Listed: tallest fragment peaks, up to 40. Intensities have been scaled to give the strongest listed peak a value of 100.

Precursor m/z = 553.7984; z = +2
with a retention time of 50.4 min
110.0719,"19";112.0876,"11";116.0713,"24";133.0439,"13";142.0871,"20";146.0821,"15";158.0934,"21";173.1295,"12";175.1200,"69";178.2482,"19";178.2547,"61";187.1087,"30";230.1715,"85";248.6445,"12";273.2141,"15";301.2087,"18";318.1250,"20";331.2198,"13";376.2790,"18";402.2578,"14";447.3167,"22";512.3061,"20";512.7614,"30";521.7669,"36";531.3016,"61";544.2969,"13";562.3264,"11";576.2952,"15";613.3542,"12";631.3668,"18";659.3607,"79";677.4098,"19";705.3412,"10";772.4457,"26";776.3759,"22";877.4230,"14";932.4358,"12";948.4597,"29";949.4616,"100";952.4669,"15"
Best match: (tmt)-TAEQLC(cam)R
How sure: 99%
Runners-up: nothing close
PTMs: a TMT 6/10/11-plex tag on the N-terminus and carbamidomethylation on C6 | Calculated monoisotopic mass: 1105.5753 Da | Precursor error: +6.3 ppm | Explained intensity: 44% | Cleavages seen: 6 of 6 | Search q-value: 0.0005 | Protein: Hemerythrin HHE cation binding domain protein (Dhaf_1009, B8FYI2) | Location: 73-79 | Taxon: Desulfitobacterium hafniense | Stretches of unproven order: none
Fragment assignments: 112.0876 = immonium R-NH3 | 133.0439 = immonium C(cam) | 158.0934 = y1-NH3 | 175.1200 = y1 | 230.1715 = intact tag | 318.1250 = y2-NH3 | 331.2198 = b1 | 402.2578 = b2 | 531.3016 = b3 | 576.2952 = y4 | 631.3668 = a4 | 659.3607 = b4 | 705.3412 = y5 | 772.4457 = b5 | 776.3759 = y6

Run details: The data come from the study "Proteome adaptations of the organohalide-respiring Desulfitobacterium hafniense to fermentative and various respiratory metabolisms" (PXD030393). The sample originates from Desulfitobacterium hafniense DCB-2. Sample conditions: strain: DCB-2; material: cells; extract: OFF-Gel peptide fraction; fraction: 07. Digested with trypsin. MS2 spectra: HCD, acquired on Orbitrap Fusion Lumos.